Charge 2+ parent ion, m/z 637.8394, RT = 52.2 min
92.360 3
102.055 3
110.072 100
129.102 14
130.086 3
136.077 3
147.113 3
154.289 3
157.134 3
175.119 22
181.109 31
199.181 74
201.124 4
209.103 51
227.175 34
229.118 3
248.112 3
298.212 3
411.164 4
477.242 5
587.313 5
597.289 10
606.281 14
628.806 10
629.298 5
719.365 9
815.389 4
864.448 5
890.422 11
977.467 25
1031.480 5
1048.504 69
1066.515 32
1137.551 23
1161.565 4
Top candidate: IIASGNIEQSSR
Estimated probability: 99%
Alternatives: none close
Mass error: +1.3 ppm; Intensity explained: 47%; Measured neutral mass: 1273.664 Da; Order taken from the database: G5-N6, Q9-S11
Peak labels: 102.06 is immonium E; 175.12 is y1; 199.18 is a2; 227.18 is b2; 298.21 is b3; 477.24 is y4; 606.28 is y5; 719.37 is y6; 815.39 is y7-H2O; 890.42 is y8; 977.47 is y9; 1031.48 is y10-NH3; 1048.50 is y10; 1161.57 is y11

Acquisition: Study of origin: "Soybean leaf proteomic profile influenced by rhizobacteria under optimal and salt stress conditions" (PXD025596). Derived from Glycine max. Sample details: material: leaf; setting: growth chamber, vermiculite; time: 28 days after planting. Cleavage enzyme: trypsin. Acquired on Q Exactive HF.